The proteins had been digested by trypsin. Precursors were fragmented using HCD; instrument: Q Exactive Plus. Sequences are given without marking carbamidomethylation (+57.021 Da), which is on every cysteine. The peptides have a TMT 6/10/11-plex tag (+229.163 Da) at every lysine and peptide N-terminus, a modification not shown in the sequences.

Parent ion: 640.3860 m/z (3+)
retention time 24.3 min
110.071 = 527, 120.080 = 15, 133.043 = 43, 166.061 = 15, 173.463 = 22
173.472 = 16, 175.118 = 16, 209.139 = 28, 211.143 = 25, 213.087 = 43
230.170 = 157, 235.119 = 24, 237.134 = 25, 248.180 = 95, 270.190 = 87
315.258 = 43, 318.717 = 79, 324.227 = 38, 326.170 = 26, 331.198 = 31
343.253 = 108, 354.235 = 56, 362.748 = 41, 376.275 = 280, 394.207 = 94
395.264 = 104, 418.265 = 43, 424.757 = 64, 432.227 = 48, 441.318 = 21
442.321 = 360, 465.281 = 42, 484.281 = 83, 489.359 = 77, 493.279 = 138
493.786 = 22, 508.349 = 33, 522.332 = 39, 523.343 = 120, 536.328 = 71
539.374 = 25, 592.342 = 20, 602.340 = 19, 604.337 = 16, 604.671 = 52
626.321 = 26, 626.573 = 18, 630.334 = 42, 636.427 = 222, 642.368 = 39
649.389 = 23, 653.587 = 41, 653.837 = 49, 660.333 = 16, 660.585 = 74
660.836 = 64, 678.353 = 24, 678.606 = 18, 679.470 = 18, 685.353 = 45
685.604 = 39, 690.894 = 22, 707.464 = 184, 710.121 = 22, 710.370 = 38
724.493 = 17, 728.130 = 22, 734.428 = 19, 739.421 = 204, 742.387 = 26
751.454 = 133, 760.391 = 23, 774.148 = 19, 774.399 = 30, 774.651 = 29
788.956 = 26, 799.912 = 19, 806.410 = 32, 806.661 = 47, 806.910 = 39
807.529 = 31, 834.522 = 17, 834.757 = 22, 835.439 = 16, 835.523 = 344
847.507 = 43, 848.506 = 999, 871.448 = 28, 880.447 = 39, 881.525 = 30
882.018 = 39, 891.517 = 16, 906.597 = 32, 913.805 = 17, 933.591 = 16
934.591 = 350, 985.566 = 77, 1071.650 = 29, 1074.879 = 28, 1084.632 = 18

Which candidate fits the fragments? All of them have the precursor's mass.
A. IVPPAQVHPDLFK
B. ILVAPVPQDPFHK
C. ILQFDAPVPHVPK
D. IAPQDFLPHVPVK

Which one? A, IVPPAQVHPDLFK. Matched b and y ions: 21 for A, 3 for B, 3 for C and 3 for D.

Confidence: firm
What each peak is: y5 (848.51), imm(H) (110.07), b2 (442.32), b7 (934.59), b6 (835.52), y1 (376.28), b4 (636.43), y11^2 (739.42), b5 (707.46), tag ion (230.17), internal PPAQV (493.28), y4 (751.45), y2 (523.34), b1 (343.25), internal PPAQ (394.21), y6-H2O^2 (484.28), y3^2 (318.72), y6 (985.57), b8^2 (536.33), y5^2 (424.76), internal PD (213.09), a1 (315.26), internal PPAQVH (630.33), b10^2 (642.37), a7 (906.60), a6 (807.53), b8 (1071.65), internal VH-CO (209.14), internal PDL (326.17), y12^2 (788.96), internal VH (237.13), b3 (539.37), internal HP (235.12), y10^2 (690.89), y4-NH3 (734.43), y7 (1084.63), a5 (679.47), imm(F) (120.08)